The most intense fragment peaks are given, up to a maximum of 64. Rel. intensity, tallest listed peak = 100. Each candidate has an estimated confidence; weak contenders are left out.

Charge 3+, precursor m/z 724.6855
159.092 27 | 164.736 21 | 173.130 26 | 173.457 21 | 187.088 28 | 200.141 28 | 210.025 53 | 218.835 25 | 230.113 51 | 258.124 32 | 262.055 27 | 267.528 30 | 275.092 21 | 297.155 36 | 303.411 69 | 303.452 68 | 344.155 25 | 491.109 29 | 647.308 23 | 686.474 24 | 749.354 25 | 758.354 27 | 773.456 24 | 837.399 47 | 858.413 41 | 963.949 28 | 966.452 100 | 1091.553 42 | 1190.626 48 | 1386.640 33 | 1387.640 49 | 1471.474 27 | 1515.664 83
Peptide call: TQNLSIEGSYLEC(+57.02)NYRPK (confidence 90%)
Modifications: carbamidomethylation on C13; Molecular formula: C93H146N26O32S; Bonds covered: 7 of 17; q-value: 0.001; Protein match: Exoribonuclease phosphorolytic domain-containing protein (Dvir\GJ23674, B4LWE8); Location: 52-69; Protein's organism: Drosophila virilis; Residues the ladder does not order: T1-Q2, S5-I6, G8-L11, C13-K18
Identified fragments:
966.452 y7
1515.664 y12
230.113 b2
1387.640 y11 13C
837.399 y6
858.413 y14²⁺
1386.640 y11
758.354 y12²⁺
749.354 y12-H2O²⁺
344.155 b3

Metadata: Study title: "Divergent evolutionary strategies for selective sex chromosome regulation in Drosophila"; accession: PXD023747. Sampled organism(s): Drosophila virilis. The sample: treatment: FLAG-only control pull-down; extract: anti-FLAG affinity purification, on-bead tryptic digest. Digestion: trypsin. Instrument: Q Exactive HF (fragmentation by HCD).